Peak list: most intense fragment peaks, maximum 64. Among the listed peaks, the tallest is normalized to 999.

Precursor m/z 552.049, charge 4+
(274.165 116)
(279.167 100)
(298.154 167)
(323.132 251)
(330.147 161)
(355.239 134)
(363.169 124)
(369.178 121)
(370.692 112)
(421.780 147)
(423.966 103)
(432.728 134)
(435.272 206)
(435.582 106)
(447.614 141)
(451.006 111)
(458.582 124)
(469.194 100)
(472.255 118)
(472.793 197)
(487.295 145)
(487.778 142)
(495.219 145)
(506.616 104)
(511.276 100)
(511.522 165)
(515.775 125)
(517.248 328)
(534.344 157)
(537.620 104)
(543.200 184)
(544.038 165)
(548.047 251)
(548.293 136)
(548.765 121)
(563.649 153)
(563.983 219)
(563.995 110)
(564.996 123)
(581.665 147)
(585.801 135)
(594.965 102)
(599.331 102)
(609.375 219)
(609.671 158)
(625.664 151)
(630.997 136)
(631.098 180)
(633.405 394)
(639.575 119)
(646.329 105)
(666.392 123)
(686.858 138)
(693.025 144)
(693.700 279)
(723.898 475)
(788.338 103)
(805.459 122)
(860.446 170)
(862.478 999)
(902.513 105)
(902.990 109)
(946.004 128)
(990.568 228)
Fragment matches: y_8 862.478; y_13(2+) 723.898; y_5 633.405; b_4 517.248; y_9 990.568; y_15(3+) 13C 563.983; y_3 435.272; b_2-NH3 298.154; y_4 534.344; y_15(3+) 563.649; b_8(2+) 495.219; y_18(3+) 693.025; y_17(3+) 630.997; y_17(2+) 946.004; y_12(2+) 666.392; y_7 805.459; y_2 279.167
Interpretation: KWSDNKDDILKGGDVVRLF
Certainty: 0.99
Intensity explained: 39%
Bond coverage: 13 of 18
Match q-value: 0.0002

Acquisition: The sample analysed here came from Mus musculus. Sample conditions: material: cerebellum; extract: endogenous peptide extract. A protease was not used on the sample before the peptides were measured. The experiment used timsTOF HT as its mass spectrometer.